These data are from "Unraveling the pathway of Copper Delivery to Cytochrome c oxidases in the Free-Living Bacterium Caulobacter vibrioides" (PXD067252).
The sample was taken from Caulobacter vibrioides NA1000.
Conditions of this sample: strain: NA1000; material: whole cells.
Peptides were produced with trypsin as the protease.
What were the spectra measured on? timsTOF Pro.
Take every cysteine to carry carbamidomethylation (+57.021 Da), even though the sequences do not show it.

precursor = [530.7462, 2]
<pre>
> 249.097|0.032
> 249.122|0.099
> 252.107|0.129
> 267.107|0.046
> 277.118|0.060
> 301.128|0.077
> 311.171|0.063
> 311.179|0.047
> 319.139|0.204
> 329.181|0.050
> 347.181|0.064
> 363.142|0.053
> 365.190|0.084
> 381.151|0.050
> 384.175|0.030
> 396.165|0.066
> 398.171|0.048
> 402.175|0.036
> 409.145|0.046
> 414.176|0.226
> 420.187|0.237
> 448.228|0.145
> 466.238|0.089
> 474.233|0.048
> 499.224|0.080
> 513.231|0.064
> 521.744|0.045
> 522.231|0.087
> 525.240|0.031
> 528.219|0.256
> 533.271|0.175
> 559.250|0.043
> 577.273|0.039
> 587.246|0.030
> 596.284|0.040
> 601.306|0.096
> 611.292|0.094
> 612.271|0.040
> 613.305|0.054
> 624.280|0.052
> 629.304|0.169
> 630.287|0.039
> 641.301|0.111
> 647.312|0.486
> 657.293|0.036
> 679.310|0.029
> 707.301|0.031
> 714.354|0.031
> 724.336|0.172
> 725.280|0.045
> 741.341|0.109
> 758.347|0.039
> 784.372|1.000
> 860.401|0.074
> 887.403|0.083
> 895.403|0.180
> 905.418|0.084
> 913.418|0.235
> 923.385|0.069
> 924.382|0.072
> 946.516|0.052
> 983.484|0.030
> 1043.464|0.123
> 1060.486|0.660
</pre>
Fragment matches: y2 +YH 319.14, y3 +T 420.19, y4 +I 533.27, y5 +N 647.31, y6 +H 784.37, y7 +E 913.42, b2 +FE 277.12, b3 +H 414.18, b4 +N 528.22, b5 +I 641.30, b7 +TY 905.42, y2-H2O 301.13, y3-H2O 402.18, y5-H2O 629.30, y5-NH3 630.29, y6-NH3^2+ 384.18, y7-H2O 895.40, b3-H2O 396.17, b5-NH3 624.28, b6-H2O 724.34, b7-H2O 887.40, a2 249.12, a5 613.31, prec-H2O^2+ 521.74, prec-NH3^2+ 522.23, prec 1060.49, internal-EH-H2O 249.10, internal-HN 252.11, internal-EH 267.11, internal-NIT-H2O 311.17, internal-NIT 329.18, internal-EHN-H2O 363.14, internal-HNI 365.19, internal-EHN 381.15, internal-HNIT 466.24
Putative IDs:
* FEHNITYH, very strong, 99%
Calculated mass: 1059.4774 Da
Explained intensity: 77%
Precursor neutral mass: 1059.478 Da
Cleavage: one end was not made by the enzyme
Residues whose order the peaks leave open: none